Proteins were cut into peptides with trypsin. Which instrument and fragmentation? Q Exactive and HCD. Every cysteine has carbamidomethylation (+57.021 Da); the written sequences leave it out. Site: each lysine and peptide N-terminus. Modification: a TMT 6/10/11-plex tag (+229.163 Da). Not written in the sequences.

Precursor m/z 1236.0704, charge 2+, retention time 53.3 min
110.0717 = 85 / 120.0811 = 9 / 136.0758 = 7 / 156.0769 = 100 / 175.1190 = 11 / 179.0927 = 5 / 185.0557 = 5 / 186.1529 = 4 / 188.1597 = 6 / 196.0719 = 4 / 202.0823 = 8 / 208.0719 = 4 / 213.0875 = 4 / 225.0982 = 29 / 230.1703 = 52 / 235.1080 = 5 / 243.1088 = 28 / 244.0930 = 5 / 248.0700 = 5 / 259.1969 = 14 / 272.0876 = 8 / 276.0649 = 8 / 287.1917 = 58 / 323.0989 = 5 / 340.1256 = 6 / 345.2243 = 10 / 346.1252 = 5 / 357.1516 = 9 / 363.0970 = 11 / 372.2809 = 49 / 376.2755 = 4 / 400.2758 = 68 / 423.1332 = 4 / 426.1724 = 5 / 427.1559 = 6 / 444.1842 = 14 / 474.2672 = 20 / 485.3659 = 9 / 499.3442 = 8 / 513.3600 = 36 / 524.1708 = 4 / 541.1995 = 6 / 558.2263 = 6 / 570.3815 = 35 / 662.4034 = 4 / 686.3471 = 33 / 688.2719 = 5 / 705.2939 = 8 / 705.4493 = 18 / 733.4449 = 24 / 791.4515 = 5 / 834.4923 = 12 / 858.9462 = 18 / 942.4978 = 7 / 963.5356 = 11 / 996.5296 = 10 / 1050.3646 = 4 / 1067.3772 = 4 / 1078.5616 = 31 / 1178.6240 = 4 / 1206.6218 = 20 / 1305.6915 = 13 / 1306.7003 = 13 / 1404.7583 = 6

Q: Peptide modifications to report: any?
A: The answer is no.

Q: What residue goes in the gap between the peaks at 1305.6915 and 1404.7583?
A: The observed gap, 99.0668, agrees with the residue mass of valine (V), 99.0684.

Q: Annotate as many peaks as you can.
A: 156.0769 y1 | 243.1088 y2 | 357.1516 y3 | 444.1842 y4 | 558.2263 y5 | 705.2939 y6 | 1067.3772 y9 | 287.1917 b1 | 400.2758 b2 | 513.3600 b3 | 570.3815 b4 | 733.4449 b5 | 834.4923 b6 | 963.5356 b7 | 1078.5616 b8 | 1206.6218 b9 | 1305.6915 b10 | 1404.7583 b11 | 225.0982 y2-H2O | 340.1256 y3-NH3 | 426.1724 y4-H2O | 427.1559 y4-NH3 | 541.1995 y5-NH3 | 688.2719 y6-NH3 | 1050.3646 y9-NH3 | 259.1969 a1 | 372.2809 a2 | 485.3659 a3 | 705.4493 a5 | 1178.6240 a9 | 202.0823 int(NS) | 244.0930 int(DQ) | 248.0700 int(SC) | 276.0649 int(CD) | 346.1252 int(TED) | 363.0970 int(SCD) | 423.1332 int(CDF) | 110.0717 imm. H | 120.0811 imm. F | 136.0758 imm. Y | 230.1703 intact tag | 1306.7003 b10 isotope

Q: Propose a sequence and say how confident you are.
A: GILGYTEDQVVSCDFNSNSH - 99%

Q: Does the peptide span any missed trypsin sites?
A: No missed sites.

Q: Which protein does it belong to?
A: Glyceraldehyde-3-phosphate dehydrogenase (Gapdh, P16858), residues 270 to 289; the same sequence is also encoded elsewhere (other genes: 4).

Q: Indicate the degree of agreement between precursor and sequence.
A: Theoretical m/z = 1236.0710, thus error = -0.4 ppm.

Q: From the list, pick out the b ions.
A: b1, b2, b3, b4, b5, b6, b7, b8, b9, b10 and b11.